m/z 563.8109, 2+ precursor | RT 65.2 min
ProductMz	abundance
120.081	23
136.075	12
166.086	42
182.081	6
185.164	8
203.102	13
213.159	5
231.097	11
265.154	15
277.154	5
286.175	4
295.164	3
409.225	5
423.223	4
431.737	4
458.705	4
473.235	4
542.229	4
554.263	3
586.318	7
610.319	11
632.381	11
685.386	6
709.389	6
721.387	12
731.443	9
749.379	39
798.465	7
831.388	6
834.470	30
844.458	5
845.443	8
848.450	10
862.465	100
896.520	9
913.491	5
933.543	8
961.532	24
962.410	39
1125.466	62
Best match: TENKLYLVF (prob. 0.99)
Mods: none | Chemical formula: C54H83N11O15 | Error: +0.2 ppm | Intensity explained: 66% | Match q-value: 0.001 | Protein match: Cyclin-dependent kinase 2 (CDK2, P24941) | Residues: 72-80 | Species: Homo sapiens | Measured neutral mass: 1125.607 Da
Fragment assignments: y(1)+ at 166.086, y(2)+ at 265.154, y(7)+ at 896.520, b(2)+ at 231.097, b(4)+ at 473.235, b(5)+ at 586.318, b(6)+ at 749.379, b(7)+ at 862.465, b(7)++ at 431.737, b(8)+ at 961.532, b(7)-H2O+ at 844.458, b(7)-NH3+ at 845.443, b(7)-NH3++ at 423.223, a(2)+ at 203.102, a(6)+ at 721.387, a(7)+ at 834.470, a(8)+ at 933.543, int. LV-CO at 185.164, int. LV at 213.159, int. LY at 277.154, F immonium at 120.081, Y immonium at 136.075

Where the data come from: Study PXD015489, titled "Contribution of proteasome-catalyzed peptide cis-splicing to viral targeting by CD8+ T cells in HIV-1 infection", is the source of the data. Sample: Homo sapiens. Sample conditions: strain: C8166; material: T cell line cells; treatment: HIV-1 IIIB infection; extract: HLA class I-bound peptides (W6/32 immunoprecipitation). Undigested sample; no protease applied. Spectra from Orbitrap Fusion Lumos.